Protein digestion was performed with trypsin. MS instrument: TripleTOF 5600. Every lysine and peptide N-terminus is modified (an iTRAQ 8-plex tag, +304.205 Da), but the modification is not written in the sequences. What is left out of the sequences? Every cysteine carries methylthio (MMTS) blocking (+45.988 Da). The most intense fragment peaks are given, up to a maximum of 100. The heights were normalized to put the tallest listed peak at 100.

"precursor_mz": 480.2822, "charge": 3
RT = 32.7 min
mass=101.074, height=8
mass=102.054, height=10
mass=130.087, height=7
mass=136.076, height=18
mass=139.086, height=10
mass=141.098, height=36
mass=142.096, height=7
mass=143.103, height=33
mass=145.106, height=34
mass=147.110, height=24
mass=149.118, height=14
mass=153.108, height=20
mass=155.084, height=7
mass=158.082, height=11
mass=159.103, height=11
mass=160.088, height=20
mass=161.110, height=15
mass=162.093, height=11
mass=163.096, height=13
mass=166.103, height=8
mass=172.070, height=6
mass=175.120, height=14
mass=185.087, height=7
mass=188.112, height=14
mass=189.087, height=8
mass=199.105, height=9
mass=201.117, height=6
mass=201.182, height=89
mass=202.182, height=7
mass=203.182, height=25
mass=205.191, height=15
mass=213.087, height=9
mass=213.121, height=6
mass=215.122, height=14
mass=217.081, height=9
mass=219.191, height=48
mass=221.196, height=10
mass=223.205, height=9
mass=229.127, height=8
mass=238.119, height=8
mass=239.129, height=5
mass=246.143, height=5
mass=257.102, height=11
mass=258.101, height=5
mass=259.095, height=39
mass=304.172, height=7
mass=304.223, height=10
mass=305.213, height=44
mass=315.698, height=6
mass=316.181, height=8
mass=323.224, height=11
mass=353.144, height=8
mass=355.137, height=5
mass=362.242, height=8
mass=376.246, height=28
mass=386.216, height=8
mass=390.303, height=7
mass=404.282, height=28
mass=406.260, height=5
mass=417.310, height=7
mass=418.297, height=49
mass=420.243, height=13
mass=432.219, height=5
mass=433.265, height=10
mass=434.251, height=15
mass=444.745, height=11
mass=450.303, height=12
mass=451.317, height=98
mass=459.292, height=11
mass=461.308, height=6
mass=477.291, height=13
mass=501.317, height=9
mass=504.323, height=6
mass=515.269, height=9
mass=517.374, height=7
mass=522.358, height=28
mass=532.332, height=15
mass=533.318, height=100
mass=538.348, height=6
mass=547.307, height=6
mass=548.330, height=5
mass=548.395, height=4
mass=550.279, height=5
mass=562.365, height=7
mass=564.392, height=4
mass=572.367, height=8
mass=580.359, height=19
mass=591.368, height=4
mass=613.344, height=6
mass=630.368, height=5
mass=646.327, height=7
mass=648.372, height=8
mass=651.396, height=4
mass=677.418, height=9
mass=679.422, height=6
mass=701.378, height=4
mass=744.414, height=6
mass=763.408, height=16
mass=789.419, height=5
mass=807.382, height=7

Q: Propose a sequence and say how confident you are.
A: IDPASEAK
Est. probability: 98%

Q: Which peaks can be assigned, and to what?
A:
533.318 b_2
451.317 y_1
418.297 b_1
305.213 cleaved tag
522.358 y_2
102.054 imm(E)
390.303 a_1
630.368 b_3
651.396 y_3

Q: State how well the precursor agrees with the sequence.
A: From the calculated m/z, 480.2836, an error of -2.8 ppm follows.

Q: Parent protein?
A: Forkhead box protein K1 (FOXK1, P85037), residues 381 to 388.